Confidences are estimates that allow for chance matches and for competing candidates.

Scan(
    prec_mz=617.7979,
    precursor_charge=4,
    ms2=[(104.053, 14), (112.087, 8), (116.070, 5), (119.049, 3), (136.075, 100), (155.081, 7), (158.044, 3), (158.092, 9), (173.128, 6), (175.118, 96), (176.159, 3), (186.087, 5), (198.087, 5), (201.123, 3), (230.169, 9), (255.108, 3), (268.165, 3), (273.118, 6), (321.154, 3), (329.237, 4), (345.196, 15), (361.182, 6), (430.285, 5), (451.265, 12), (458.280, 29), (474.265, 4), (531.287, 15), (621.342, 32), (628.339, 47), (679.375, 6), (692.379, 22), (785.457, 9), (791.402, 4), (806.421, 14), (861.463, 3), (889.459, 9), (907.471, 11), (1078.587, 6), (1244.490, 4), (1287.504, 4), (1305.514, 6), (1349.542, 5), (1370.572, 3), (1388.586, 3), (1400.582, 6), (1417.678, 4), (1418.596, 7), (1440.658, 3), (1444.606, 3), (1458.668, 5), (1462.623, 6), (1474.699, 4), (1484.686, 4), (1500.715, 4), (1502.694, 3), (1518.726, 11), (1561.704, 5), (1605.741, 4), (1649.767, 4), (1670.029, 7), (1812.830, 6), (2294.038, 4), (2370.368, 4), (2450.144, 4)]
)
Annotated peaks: no assignments
Peptide call: no reliable match
Measured neutral mass: 2467.162 Da

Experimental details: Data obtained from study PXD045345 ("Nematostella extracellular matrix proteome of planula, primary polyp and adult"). The sample material stems from Nematostella vectensis. Recorded for this sample: material: decellularized mesoglea (extracellular matrix). Proteolysis: trypsin. Spectra from Q Exactive.